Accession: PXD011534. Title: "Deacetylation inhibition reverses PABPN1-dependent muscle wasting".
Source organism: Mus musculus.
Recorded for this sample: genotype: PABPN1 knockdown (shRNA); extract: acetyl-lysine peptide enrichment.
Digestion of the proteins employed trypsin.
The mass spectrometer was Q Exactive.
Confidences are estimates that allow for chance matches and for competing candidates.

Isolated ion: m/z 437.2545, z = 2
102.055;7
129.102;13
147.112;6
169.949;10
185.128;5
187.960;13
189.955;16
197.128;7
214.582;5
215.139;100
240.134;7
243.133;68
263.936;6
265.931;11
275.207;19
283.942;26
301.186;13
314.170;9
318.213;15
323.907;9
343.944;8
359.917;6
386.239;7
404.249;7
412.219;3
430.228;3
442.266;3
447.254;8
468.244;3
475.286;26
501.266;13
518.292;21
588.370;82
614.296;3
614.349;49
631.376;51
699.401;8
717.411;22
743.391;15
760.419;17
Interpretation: LELAEK(carb)K
Chance of being right: 55%
Not ruled out: LEIAEK(carb)K (35%)
I/L variants: identical fragment masses.
What each peak is (best match): 102.055 immonium E; 129.102 y1-H2O+; 147.112 y1+; 185.128 int(LA); 215.139 a2+; 243.133 b2+; 301.186 y2-NH3+; 314.170 int(ELA); 318.213 y2+; 430.228 y3-NH3+; 447.254 y3+; 501.266 y4-NH3+; 518.292 y4+; 614.349 y5-NH3+; 631.376 y5+; 743.391 y6-NH3+; 760.419 y6+